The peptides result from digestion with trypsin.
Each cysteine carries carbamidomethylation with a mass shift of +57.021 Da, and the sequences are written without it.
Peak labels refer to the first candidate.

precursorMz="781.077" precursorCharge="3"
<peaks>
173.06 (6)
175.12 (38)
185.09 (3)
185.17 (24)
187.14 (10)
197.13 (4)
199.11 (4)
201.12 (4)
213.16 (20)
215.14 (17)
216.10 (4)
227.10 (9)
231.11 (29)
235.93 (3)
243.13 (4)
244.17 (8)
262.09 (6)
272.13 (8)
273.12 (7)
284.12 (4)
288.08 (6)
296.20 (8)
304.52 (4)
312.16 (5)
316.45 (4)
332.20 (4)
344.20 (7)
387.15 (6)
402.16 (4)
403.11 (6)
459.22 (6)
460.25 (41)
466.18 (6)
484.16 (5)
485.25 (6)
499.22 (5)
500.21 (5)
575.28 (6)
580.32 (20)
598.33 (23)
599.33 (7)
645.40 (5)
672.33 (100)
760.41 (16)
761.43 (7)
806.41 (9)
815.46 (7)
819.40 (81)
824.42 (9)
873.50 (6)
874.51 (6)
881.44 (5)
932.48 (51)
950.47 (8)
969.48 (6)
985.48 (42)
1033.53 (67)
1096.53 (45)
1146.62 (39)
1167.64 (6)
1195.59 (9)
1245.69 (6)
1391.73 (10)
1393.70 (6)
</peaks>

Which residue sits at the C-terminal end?
That is arginine (R).

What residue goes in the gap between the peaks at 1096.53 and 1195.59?
The observed gap, 99.06, agrees with the residue mass of valine (V), 99.07.

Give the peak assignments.
175.12 [y1] | 185.17 [int VL-28] | 187.14 [int LT-28] | 197.13 [int LT-18] | 199.11 [int PE-28] | 213.16 [int VL] | 215.14 [int LT] | 216.10 [int SQ] | 227.10 [int PE] | 273.12 [y2-17] | 284.12 [int PEG] | 312.16 [int PDV] | 402.16 [int EGSQ] | 459.22 [int FPDV] | 460.25 [y4] | 485.25 [b4] | 499.22 [int PEGSQ] | 575.28 [y5] | 580.32 [b5-18] | 598.33 [b5] | 599.33 [b5 M+1] | 672.33 [y6] | 806.41 [b7-18] | 819.40 [y7] | 824.42 [b7] | 881.44 [b8] | 932.48 [y8] | 950.47 [b9-18] | 1033.53 [y9] | 1096.53 [b10] | 1146.62 [y10] | 1195.59 [b11] | 1245.69 [y11] | 1391.73 [b13-18]

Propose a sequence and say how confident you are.
EAQRLPEGSQVLTIFPDVADR
Conf.: 99%
Other candidates: -

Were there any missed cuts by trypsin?
1 missed: after R4.

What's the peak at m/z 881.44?
m/z 881.44: b8, the first 8 residues (EAQRLPEG), charge 1+.

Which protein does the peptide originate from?
Cysteine synthase (cysM, P56067, Helicobacter pylori), residues 278 to 298.

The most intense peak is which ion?
At m/z 672.33 the ion is y6, which denotes the last 6 residues (PDVADR), charge 1+.